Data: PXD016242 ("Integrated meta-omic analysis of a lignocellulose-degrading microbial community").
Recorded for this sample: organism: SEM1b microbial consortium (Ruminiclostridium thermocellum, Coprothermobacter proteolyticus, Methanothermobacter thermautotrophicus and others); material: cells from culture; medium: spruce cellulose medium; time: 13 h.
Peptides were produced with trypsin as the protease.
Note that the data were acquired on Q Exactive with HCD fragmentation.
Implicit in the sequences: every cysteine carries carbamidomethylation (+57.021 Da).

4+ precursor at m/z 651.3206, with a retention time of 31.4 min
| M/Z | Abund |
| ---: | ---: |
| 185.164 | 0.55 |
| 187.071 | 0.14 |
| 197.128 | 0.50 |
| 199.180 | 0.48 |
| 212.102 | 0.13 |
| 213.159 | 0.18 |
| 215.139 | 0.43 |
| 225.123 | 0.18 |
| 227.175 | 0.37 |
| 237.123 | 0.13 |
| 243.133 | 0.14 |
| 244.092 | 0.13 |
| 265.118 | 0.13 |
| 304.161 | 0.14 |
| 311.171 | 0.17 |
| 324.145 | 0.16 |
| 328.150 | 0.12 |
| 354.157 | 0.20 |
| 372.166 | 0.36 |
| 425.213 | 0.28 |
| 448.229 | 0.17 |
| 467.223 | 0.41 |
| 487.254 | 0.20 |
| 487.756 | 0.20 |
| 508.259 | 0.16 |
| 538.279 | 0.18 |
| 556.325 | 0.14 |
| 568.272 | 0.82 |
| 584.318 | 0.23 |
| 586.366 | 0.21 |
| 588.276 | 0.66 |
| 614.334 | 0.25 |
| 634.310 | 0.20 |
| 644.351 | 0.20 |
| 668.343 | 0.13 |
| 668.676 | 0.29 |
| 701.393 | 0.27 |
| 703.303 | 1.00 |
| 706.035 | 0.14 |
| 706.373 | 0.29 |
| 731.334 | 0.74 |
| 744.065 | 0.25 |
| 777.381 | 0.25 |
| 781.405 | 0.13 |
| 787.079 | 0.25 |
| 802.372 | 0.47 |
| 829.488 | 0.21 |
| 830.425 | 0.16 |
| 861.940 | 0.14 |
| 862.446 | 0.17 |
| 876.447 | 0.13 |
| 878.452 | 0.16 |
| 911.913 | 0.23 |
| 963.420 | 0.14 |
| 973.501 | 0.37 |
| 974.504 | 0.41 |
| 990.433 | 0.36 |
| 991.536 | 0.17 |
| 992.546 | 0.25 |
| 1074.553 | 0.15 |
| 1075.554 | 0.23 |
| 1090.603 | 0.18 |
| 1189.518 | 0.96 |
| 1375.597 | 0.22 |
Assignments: -
Interpretation: no reliable match
Neutral mass: 2601.253 Da